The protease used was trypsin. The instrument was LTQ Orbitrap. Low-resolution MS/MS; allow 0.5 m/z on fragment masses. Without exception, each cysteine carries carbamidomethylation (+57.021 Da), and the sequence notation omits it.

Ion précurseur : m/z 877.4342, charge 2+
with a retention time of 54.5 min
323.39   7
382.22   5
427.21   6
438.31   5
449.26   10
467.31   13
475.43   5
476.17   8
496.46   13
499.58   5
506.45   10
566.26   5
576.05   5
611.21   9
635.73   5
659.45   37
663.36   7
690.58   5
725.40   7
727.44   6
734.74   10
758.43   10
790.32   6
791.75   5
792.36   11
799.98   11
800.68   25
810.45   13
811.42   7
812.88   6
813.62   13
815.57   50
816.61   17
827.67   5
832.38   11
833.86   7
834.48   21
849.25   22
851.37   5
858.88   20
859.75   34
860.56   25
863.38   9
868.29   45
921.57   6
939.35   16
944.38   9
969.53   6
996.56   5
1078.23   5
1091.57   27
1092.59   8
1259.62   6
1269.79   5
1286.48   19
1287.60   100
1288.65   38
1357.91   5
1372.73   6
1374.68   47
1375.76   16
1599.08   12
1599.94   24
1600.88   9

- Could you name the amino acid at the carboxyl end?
  Arginine, symbol R.

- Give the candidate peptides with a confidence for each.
  GPPQSPVFEGVYNNSR(+6) (0.99)

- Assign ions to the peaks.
  y11 1287.60 | y7 815.57 | y12 1374.68 | precursor-H2O²⁺ 868.29 | y11 isotope 1288.65 | y5 659.45 | y9 1091.57 | y14²⁺ 800.68 | y14 1599.94 | y15²⁺ 849.25 | y7 isotope 816.61 | y12 isotope 1375.76 | b9 939.35 | b8 810.45 | y4 496.46 | b5 467.31 | b8-H2O 792.36 | b5-H2O 449.26 | y6 758.43 | y8 944.38 | y14 isotope 1600.88 | y9 isotope 1092.59 | b7 663.36 | b8 isotope 811.42 | b13 1372.73 | b9-H2O 921.57 | y11-H2O 1269.79 | y3 382.22 | b10 996.56

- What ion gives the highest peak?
  The ion at m/z 1287.60 is y11, corresponding to the last 11 residues (PVFEGVYNNSR), charge 1+.